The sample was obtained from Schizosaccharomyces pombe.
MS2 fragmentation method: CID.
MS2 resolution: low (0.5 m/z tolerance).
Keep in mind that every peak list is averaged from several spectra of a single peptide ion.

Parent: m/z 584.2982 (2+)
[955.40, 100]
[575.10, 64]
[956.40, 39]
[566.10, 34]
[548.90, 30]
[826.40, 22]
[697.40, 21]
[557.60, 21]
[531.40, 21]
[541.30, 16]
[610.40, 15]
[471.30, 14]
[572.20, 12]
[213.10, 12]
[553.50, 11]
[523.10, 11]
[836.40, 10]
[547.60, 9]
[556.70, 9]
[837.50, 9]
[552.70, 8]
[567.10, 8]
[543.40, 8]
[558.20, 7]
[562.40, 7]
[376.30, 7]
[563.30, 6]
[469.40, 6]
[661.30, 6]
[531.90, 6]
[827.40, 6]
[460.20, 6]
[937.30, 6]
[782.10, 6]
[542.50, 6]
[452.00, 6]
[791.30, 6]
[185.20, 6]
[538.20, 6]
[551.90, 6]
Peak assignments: 376.30 (y4) | 523.10 (y5) | 610.40 (y6) | 697.40 (y7) | 826.40 (y8) | 955.40 (y9) | 213.10 (b2) | 471.30 (b4) | 558.20 (b5) | 937.30 (y9-H2O) | 469.40 (y9-H2O++) | 185.20 (a2) | 575.10 (precursor-H2O++) | 827.40 (y8 iso1) | 956.40 (y9 iso1)
Possible identities:
#1 IVEESSFTGAK [very strong, 99%]
Modified residues: none; Molecular formula: C51H82N12O19; Calculated mass: 1166.5819 Da; Matched intensity: 55%; Backbone bonds with an ion: 6 of 10; Taxon: Schizosaccharomyces pombe